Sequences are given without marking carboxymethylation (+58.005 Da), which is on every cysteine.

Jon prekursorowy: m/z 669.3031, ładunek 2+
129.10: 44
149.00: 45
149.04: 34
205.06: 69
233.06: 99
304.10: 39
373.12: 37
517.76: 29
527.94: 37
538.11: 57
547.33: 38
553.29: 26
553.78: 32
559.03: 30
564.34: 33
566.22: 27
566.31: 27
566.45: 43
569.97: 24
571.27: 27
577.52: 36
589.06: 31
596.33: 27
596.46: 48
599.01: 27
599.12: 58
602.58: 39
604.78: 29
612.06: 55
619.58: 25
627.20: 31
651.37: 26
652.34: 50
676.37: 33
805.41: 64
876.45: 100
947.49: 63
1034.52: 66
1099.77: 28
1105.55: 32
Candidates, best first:
* CAASAAEESGAGKK (confidence 0.99)
Molecular formula: C52H88N16O23S; Monoisotopic mass: 1336.5929 Da; Protein: SH2 domain-containing adapter protein B (SHB, Q15464); Residues: 224-237; Order taken from the database: C1-A2, S9-K14
Assignments: 129.10 (y1-H2O), 205.06 (a2), 233.06 (b2), 304.10 (b3), 373.12 (b4-H2O), 517.76 (y11 2+), 547.33 (y6), 553.29 (y12 2+), 553.78 (y12 2+ M+1), 676.37 (y7), 805.41 (y8), 876.45 (y9), 947.49 (y10), 1034.52 (y11), 1105.55 (y12)

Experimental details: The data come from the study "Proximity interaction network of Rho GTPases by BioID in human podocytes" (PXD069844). The sample analysed here came from Homo sapiens. The digesting enzyme was trypsin. Instrument = Orbitrap Fusion.